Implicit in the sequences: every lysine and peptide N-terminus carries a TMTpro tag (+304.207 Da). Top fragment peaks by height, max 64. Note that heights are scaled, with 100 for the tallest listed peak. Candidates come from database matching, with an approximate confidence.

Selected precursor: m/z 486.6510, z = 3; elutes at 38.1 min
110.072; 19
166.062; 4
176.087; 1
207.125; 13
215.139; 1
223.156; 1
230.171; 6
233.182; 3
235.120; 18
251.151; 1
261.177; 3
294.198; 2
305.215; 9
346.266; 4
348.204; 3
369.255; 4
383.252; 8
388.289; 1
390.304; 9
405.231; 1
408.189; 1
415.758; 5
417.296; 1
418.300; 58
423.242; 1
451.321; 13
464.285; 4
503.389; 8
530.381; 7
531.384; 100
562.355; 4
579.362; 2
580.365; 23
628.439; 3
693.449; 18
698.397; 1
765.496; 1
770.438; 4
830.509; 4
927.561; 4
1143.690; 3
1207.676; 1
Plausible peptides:
  LIPHLEK [strong, 90%]
Calculated monoisotopic mass: 1456.9263 Da | Precursor error: +3.3 ppm | Intensity explained: 86% | Backbone bonds with an ion: 6 of 6 | Observed mass: 1456.931 Da
Peaks accounted for: y1 (451.321), y2 (580.365), y3 (693.449), y4 (830.509), y4^2 (415.758), y5 (927.561), y5^2 (464.285), b1 (418.300), b2 (531.384), b3 (628.439), b4 (765.496), b4^2 (383.252), y2-H2O (562.355), a1 (390.304), a2 (503.389), internal PH-CO (207.125), internal HL-CO (223.156), internal PH (235.120), internal HL (251.151), internal IPH (348.204), immonium H (110.072), whole tag (305.215)

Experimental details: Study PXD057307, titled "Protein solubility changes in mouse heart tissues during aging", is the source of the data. Species of origin: Mus musculus. Sample conditions: material: heart tissue; fraction: 31. Enzyme used for proteolysis: trypsin. The peptide ions were fragmented by HCD; the mass spectrometer was Q Exactive HF.